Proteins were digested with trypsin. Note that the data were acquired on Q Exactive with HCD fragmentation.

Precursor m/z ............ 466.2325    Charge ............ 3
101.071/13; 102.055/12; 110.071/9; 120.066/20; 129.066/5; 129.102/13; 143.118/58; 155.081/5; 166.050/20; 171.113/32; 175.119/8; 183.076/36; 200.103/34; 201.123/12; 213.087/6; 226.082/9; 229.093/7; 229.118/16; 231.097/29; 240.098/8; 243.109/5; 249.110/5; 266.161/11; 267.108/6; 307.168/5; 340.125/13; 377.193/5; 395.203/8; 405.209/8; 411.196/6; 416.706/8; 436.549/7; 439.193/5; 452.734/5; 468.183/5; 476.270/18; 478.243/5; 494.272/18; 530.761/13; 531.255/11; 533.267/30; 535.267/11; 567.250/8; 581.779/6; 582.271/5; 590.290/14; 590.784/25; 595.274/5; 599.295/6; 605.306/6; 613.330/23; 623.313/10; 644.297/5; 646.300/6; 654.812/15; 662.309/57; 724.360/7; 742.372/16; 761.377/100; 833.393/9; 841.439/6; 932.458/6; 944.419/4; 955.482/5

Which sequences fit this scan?
1) AQQNNVEHKVET, 99%

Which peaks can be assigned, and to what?
101.071 Imm-Q, 102.055 y1-H2O, 110.071 Imm-H, 120.066 y1, 183.076 b2-NH3, 200.103 b2, 231.097 y2-H2O, 249.110 y2, 307.168 y5^2, 377.193 internal-EHK-H2O, 395.203 internal-EHK, 476.270 y4, 478.243 y8^2, 494.272 internal-VEHK, 535.267 y9^2, 590.290 y10-H2O^2, 590.784 y10-NH3^2, 599.295 y10^2, 613.330 y5, 654.812 y11-NH3^2, 724.360 y6-H2O, 742.372 y6, 841.439 y7, 955.482 y8

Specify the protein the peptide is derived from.
Small ribosomal subunit protein eS7 (RPS7, P62081), residues 161 to 172.

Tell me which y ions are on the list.
y1, y2, y4, y5, y6, y7, y8, y9 and y10.

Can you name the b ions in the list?
b2.